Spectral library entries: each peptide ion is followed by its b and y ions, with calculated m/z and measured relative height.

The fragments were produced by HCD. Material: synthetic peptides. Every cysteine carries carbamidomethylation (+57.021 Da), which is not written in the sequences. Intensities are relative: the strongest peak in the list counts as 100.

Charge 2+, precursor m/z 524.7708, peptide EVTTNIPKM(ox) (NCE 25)
166.05 100 [y1]
229.12 12 [b2]
294.15 6 [y2]
330.17 3 [b3]
360.19 3 [y6^2+]
391.20 69 [y3]
410.72 10 [y7^2+]
460.25 1 [y8^2+]
504.29 13 [y4]
545.26 2 [b5]
618.33 17 [y5]
658.34 5 [b6]
719.38 15 [y6]
820.42 32 [y7]
919.49 1 [y8]

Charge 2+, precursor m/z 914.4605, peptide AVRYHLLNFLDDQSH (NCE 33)
156.08 100 [y1]
243.11 48 [y2]
327.21 14 [b3]
371.17 11 [y3]
427.26 2 [b7^2+]
484.28 21 [b8^2+]
486.19 18 [y4]
490.28 5 [b4]
557.81 16 [b9^2+]
601.22 15 [y5]
614.35 4 [b10^2+]
627.34 17 [b5]
671.87 7 [b11^2+]
714.31 9 [y6]
729.38 12 [b12^2+]
740.42 18 [b6]
793.41 7 [b13^2+]
829.41 2 [y13^2+]
836.93 6 [b14^2+]
853.50 19 [b7]
861.37 5 [y7]
967.55 13 [b8]
975.42 8 [y8]
1088.50 6 [y9]
1114.62 9 [b9]
1201.58 3 [y10]
1227.70 8 [b10]
1338.64 2 [y11]
1342.73 23 [b11]
1457.75 37 [b12]
1501.71 1 [y12]
1585.81 10 [b13]
1672.84 6 [b14]

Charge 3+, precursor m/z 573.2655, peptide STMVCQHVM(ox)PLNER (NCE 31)
175.12 16 [y1]
189.09 35 [b2]
320.13 5 [b3]
418.20 4 [y3]
506.26 29 [y8^2+]
570.28 4 [y9^2+]
628.34 54 [y5]
650.30 88 [y10^2+]
650.80 53 [b11^2+]
699.83 100 [y11^2+]
765.35 75 [y12^2+]
775.38 28 [y6]
874.45 22 [y7]
1011.50 15 [y8]

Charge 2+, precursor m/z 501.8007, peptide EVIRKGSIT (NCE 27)
120.07 100 [y1]
229.12 41 [b2]
233.15 35 [y2]
387.75 28 [y7^2+]
437.28 28 [y8^2+]
442.27 50 [b8^2+]
770.45 31 [b7]
774.48 72 [y7]
883.54 27 [b8]

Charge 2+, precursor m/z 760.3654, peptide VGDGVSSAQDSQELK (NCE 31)
147.11 9 [y1]
157.10 10 [b2]
260.20 10 [y2]
272.12 20 [b3]
329.15 48 [b4]
389.24 6 [y3]
428.21 14 [b5]
515.25 3 [b6]
517.30 4 [y4]
546.76 2 [y10^2+]
596.30 2 [y11^2+]
604.33 14 [y5]
673.32 3 [b8]
719.36 16 [y6]
847.42 15 [y7]
916.40 2 [b10]
918.45 23 [y8]
1005.48 32 [y9]
1092.52 100 [y10]
1191.59 6 [y11]
1248.61 6 [y12]
1363.63 2 [y13]
1420.66 3 [y14]

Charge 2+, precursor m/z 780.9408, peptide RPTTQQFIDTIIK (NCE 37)
147.11 63 [y1]
254.16 8 [b2]
260.20 58 [y2]
355.21 3 [b3]
356.69 22 [b6^2+]
373.28 6 [y3]
430.22 40 [b7^2+]
456.26 5 [b4]
474.33 13 [y4]
486.77 14 [b8^2+]
544.28 12 [b9^2+]
584.32 17 [b5]
589.36 3 [y5]
594.80 12 [b10^2+]
702.44 1 [y6]
712.37 56 [b6]
859.44 58 [b7]
972.53 23 [b8]
1087.55 100 [b9]
1188.60 54 [b10]
1301.68 24 [b11]
1414.77 5 [b12]

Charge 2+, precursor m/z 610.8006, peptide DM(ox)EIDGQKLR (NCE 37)
175.12 34 [y1]
263.07 60 [b2]
288.20 14 [y2]
301.19 4 [y5^2+]
358.71 6 [y6^2+]
392.11 41 [b3]
415.25 7 [y7^2+]
416.30 13 [y3]
479.77 6 [y8^2+]
505.20 2 [b4]
544.36 5 [y4]
553.29 4 [y9^2+]
601.38 84 [y5]
620.22 1 [b5]
716.40 100 [y6]
829.49 51 [y7]
958.53 45 [y8]